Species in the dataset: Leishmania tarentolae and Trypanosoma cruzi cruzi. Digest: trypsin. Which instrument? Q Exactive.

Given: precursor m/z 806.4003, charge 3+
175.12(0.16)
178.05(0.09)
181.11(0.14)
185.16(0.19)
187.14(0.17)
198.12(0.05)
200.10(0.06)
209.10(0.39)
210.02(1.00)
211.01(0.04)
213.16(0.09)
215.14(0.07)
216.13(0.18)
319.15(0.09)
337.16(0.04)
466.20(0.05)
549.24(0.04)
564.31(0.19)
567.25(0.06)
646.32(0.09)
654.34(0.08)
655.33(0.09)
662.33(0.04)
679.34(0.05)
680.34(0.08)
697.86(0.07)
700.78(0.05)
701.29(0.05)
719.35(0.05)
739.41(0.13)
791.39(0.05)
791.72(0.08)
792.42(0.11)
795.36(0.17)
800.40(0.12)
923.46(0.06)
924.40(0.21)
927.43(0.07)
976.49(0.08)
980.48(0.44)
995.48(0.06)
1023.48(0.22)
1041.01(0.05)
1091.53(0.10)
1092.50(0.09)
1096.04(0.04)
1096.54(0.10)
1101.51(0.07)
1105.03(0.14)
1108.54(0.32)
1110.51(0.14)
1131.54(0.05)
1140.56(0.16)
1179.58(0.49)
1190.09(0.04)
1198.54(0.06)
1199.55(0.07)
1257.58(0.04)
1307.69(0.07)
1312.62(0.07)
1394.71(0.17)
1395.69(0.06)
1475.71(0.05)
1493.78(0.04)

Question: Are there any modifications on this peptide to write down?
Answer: No modifications to list.

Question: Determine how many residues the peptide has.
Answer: 21 amino acid residues.

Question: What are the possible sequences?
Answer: HAQETLDEVSKAQGMLDLFER
Confidence in the match: firm

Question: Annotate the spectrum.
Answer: y10 (1179.58), y8 (980.48), b2 (209.10), y9 (1108.54), b9 (1023.48), b8 (924.40), y4 (564.31), SK internal (216.13), b7 (795.36), TL-CO internal (187.14), y12 (1394.71), y20 2+ (1140.56), y1 (175.12), b10 (1110.51), y19 2+ (1105.03), a2 (181.11), parent-H2O 3+ (800.40), y6 (792.42), y19-NH3 2+ (1096.54), y9-NH3 (1091.53), b10-H2O (1092.50), b12-H2O 2+ (646.32), b3-H2O (319.15), b12 2+ (655.33), y17 2+ (976.49), y11 2+ (654.34), b6 (680.34), TL internal (215.14), y12 2+ (697.86), y11 (1307.69), b17 2+ (927.43), y7 (923.46), a9 (995.48), b5 (567.25), AQ internal (200.10), y18 2+ (1041.01), y5 (679.34), b13 2+ (719.35), SK-H2O internal (198.12), b4 (466.20), b3 (337.16), y13 (1493.78), y19-H2O 2+ (1096.04), b5-H2O (549.24), b6-H2O (662.33)

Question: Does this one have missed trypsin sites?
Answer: 1 missed, following K11.